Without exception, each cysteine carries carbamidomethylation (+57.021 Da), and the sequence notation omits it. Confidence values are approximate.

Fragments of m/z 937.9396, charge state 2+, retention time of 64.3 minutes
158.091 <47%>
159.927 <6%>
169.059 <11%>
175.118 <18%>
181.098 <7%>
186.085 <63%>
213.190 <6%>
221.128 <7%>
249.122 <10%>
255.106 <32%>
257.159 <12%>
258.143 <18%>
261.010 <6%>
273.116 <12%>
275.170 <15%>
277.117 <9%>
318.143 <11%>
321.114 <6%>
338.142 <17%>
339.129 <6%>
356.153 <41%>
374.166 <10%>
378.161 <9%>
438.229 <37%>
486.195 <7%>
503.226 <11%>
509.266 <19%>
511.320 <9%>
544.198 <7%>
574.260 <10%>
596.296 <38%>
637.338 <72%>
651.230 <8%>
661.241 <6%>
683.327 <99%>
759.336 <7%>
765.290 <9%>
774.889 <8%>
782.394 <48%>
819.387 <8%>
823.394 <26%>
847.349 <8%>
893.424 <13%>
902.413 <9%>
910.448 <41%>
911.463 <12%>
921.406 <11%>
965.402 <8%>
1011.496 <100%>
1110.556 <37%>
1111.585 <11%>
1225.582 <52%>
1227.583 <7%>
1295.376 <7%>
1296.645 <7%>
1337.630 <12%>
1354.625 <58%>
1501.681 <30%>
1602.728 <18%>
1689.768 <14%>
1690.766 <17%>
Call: NASTFEDVTQVSSAYQK
Conf.: confident, 99%
Other contenders: none
Molecular formula: C80H123N21O31 | Error: -2.5 ppm | Explained intensity: 74% | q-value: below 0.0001 | Source protein: Src substrate cortactin (CTTN, Q14247) | Position in protein: 320-336 | Observed mass: 1873.865 Da | Order not shown by the fragments: N1-A2, Q16-K17
Annotation:
158.091 <47%> a_2
159.927 <6%> ?
169.059 <11%> b_2-NH3
175.118 <18%> ?
181.098 <7%> ?
186.085 <63%> b_2
213.190 <6%> ?
221.128 <7%> TF-CO internal
249.122 <10%> TF internal
255.106 <32%> b_3-H2O
257.159 <12%> y_2-H2O
258.143 <18%> y_2-NH3
261.010 <6%> ?
273.116 <12%> b_3
275.170 <15%> y_2
277.117 <9%> FE internal
318.143 <11%> ?
321.114 <6%> ?
338.142 <17%> ?
339.129 <6%> ?
356.153 <41%> b_4-H2O
374.166 <10%> b_4
378.161 <9%> TFE internal
438.229 <37%> y_3
486.195 <7%> ?
503.226 <11%> b_5-H2O
509.266 <19%> y_4
511.320 <9%> ?
544.198 <7%> ?
574.260 <10%> ?
596.296 <38%> y_5
637.338 <72%> ?
651.230 <8%> ?
661.241 <6%> ?
683.327 <99%> y_6
759.336 <7%> ?
765.290 <9%> b_7
774.889 <8%> ?
782.394 <48%> y_7
819.387 <8%> ?
823.394 <26%> ?
847.349 <8%> b_8-NH3
893.424 <13%> y_8-NH3
902.413 <9%> ?
910.448 <41%> y_8
911.463 <12%> ?
921.406 <11%> ?
965.402 <8%> b_9
1011.496 <100%> y_9
1110.556 <37%> y_10
1111.585 <11%> ?
1225.582 <52%> y_11
1227.583 <7%> ?
1295.376 <7%> ?
1296.645 <7%> ?
1337.630 <12%> ?
1354.625 <58%> y_12
1501.681 <30%> y_13
1602.728 <18%> y_14
1689.768 <14%> y_15
1690.766 <17%> y_15 isotope

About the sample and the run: The sample is from Homo sapiens. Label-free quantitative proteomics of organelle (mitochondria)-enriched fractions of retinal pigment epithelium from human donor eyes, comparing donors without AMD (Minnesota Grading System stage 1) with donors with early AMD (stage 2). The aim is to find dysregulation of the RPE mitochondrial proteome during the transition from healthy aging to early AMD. Experimental condition: material: retinal pigment epithelium, organelle-enriched fraction; clinical group: no AMD (Minnesota Grading System stage 1). Protease used: trypsin. Mass spectrometer: Orbitrap Fusion Lumos.